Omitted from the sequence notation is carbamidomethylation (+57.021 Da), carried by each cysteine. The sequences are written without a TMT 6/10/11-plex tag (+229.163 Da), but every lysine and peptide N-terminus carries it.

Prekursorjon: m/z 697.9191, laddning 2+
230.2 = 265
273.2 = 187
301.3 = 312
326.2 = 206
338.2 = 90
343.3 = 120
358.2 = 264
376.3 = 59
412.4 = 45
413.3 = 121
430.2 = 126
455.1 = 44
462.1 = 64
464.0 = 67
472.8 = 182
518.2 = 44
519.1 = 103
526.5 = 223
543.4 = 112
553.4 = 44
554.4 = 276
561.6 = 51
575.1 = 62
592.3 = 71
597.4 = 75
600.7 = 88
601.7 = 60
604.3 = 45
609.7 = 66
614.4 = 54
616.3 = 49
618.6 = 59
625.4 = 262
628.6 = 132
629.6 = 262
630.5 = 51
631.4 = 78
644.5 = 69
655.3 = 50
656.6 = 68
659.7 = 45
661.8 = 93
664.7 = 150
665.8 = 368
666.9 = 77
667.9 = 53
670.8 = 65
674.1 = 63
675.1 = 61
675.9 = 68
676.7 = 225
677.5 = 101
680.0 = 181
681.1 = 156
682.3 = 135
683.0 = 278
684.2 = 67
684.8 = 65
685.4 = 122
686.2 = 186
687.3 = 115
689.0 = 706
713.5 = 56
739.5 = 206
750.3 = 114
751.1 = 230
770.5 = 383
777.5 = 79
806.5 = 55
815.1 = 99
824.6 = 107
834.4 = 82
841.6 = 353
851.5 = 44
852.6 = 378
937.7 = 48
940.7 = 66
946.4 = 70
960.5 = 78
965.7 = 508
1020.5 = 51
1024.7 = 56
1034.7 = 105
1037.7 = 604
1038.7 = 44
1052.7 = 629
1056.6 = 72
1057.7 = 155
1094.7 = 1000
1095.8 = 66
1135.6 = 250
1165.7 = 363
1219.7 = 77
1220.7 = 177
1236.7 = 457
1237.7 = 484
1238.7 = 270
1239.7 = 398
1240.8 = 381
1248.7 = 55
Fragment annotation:
* 343.3 = y3 +PAR
* 430.2 = y4 +S
* 543.4 = y5 +L
* 656.6 = y6 +L
* 713.5 = y7 +G
* 770.5 = y8 +G
* 841.6 = y9 +A
* 940.7 = y10 +V
* 1037.7 = y11 +P
* 1094.7 = y12 +G
* 301.3 = b1 +A
* 358.2 = b2 +G
* 554.4 = b4 +PV
* 625.4 = b5 +A
* 739.5 = b7 +GG
* 852.6 = b8 +L
* 965.7 = b9 +L
* 1052.7 = b10 +S
* 1220.7 = b12 +PA
* 326.2 = y3-17
* 413.3 = y4-17
* 1034.7 = b10-18
* 273.2 = a1
* 526.5 = a4
* 597.4 = a5
* 937.7 = a9
* 1024.7 = a10
* 824.6 = a8 or y9-17
* 689.0 = precursor-18^2
* 1038.7 = y11+i
* 1095.8 = y12+i
Call: AGPVAGGLLSPAR
Probability correct: 0.99
Modifications: only the fixed ones; Molecular formula: C59[13C]4H108N17[15N]O17; Precursor mass error: -0.6 ppm; Share of listed intensity explained: 47%; Cleavages seen: 11 of 12; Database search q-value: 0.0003; Taxon: Homo sapiens; Precursor neutral mass: 1393.824 Da; Order taken from the database: P11-A12

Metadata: Taxon: Homo sapiens. Sample details: run type: fraction series; strain: Jurkat; material: cells; health: T-cell acute lymphoblastic leukemia cell line; time: 4 hours; tmt channels: vehicle (DMSO) x3, ALV1 1 µM, ALV2 1 µM; fraction: 24. Enzyme: trypsin. Measured on Orbitrap Fusion Lumos (CID). Fragment masses are of low resolution, good to about 0.5 m/z.